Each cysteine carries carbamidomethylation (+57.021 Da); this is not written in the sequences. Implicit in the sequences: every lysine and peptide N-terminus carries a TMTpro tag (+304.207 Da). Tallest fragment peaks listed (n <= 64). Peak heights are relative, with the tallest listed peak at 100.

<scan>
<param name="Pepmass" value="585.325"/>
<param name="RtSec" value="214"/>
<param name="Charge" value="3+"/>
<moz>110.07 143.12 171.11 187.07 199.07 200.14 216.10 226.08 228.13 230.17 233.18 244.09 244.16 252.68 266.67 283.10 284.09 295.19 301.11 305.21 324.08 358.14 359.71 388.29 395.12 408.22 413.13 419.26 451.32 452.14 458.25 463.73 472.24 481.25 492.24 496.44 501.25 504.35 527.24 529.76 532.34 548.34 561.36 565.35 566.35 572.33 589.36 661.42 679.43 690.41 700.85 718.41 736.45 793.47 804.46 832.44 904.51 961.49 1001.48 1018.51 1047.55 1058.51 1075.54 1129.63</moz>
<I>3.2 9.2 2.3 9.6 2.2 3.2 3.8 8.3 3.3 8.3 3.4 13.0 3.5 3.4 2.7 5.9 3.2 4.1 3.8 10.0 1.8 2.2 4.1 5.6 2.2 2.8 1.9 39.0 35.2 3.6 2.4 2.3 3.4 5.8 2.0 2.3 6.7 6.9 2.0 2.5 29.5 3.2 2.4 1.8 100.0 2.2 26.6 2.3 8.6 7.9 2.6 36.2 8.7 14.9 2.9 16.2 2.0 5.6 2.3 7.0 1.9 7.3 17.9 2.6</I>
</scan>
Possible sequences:
1. NIGENEGGIDK (prob. 0.99)
Molecular formula: C62[13C]14H126N16[15N]4O26; Calculated mass: 1752.9503 Da; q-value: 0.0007; Protein: 1,4-alpha-glucan-branching enzyme (GBE1, Q04446); Residues: 58-68; Taxon: Homo sapiens; Order not fixed by the main ion series: none
Fragment assignments: 566.35 y2, 419.26 b1, 718.41 b4, 451.32 y1, 532.34 b2, 589.36 b3, 1075.54 b8, 832.44 b5, 793.47 y5, 244.09 EN internal, 305.21 tag ion, 187.07 GE internal, 143.12 IG-CO internal, 736.45 y4, 679.43 y3, 226.08 EN-H2O internal, 690.41 a4, 1058.51 b8-NH3, 1018.51 b7, 504.35 a2, 283.10 GEN-H2O internal, 961.49 b6, 301.11 GEN internal, 216.10 EN-CO internal, 228.13 GGI internal, 548.34 y2-H2O, 561.36 a3, 661.42 y3-H2O, 1001.48 b7-NH3, 171.11 IG internal, 572.33 b3-NH3, 358.14 NEGG internal, 904.51 y6-H2O

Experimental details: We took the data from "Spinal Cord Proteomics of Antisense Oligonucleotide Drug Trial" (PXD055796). Species sampled: Homo sapiens. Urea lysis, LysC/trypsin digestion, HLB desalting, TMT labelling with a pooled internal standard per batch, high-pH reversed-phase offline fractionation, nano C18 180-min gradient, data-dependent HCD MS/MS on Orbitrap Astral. The sample: run type: fraction series; material: spinal cord tissue; extract: high-pH reversed-phase peptide fraction; fraction: 56. The protease here was trypsin. MS/MS on Orbitrap Astral, fragmentation by HCD.